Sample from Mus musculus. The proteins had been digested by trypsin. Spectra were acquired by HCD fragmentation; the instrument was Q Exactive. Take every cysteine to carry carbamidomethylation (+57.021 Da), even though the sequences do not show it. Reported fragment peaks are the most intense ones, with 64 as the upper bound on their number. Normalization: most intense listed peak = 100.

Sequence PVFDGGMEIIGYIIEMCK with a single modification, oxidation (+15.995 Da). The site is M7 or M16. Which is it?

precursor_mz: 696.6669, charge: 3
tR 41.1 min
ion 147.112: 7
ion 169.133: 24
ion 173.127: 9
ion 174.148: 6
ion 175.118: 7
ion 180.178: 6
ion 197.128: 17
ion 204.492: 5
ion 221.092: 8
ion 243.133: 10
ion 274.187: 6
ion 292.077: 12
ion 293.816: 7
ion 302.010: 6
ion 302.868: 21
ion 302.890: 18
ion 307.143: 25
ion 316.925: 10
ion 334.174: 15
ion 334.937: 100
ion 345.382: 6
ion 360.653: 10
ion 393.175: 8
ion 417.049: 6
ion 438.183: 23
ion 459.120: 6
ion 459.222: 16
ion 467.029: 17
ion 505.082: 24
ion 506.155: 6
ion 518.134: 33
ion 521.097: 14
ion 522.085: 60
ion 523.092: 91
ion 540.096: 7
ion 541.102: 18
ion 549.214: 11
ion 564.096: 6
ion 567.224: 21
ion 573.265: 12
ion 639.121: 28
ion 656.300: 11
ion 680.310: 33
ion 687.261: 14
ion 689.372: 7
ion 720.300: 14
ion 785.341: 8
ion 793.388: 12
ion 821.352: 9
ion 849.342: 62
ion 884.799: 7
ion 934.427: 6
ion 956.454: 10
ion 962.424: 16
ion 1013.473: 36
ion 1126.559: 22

With the modification at M7, the peptide reads PVFDGGM(ox)EIIGYIIEMCK. The observation of y5 at 680.310, b8 at 849.342 and y8 at 1013.473 is consistent with M7 and inconsistent with M16.

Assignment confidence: 99%
Peak assignments: b8 (849.342), y8 (1013.473), y5 (680.310), y2 (307.143), a2 (169.133), y3 (438.183), y9 (1126.559), y4 (567.224), b2 (197.128), b4 (459.222), b9 (962.424), internal-IGY (334.174), b7 (720.300), b6 (573.265), y6 (793.388), b7-CH4SO (656.300), y4-H2O (549.214), y7 (956.454), a8 (821.352), b8-CH4SO (785.341), y1 (147.112), a9 (934.427)